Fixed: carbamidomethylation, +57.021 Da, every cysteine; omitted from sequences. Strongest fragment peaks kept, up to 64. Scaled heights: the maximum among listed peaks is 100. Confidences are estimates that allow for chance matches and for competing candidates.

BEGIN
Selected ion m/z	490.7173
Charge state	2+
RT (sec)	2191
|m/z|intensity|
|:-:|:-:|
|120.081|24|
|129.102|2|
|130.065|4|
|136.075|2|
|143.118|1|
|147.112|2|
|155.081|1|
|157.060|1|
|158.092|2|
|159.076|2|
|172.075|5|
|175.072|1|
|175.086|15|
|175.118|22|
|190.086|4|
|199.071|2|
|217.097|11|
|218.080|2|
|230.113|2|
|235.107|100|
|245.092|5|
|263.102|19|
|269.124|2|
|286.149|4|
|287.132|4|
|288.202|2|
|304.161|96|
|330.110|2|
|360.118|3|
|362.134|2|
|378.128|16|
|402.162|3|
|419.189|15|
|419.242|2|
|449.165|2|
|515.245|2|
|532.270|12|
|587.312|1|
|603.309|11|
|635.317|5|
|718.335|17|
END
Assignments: 175.118 (y1), 304.161 (y2), 419.189 (y3), 532.270 (y4), 603.309 (y5), 718.335 (y6), 263.102 (b2), 378.128 (b3), 449.165 (b4), 158.092 (y1-NH3), 286.149 (y2-H2O), 287.132 (y2-NH3), 402.162 (y3-NH3), 515.245 (y4-NH3), 245.092 (b2-H2O), 360.118 (b3-H2O), 235.107 (a2), 120.081 (immonium F)
Putative peptide: DFDALN[Deamidated]ER
Confidence: 0.99
Mods: deamidation on N6; Chemical formula: C41H61N11O17; Calculated monoisotopic mass: 979.4247 Da; Backbone bonds with an ion: 6 of 7; Source protein: ADP-ribosylation factor-like protein 13B (ARL13B, Q3SXY8); Species: Homo sapiens; Residues whose order the peaks leave open: D1-F2

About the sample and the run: This one is from Homo sapiens. Digested with trypsin. Frag. method: HCD.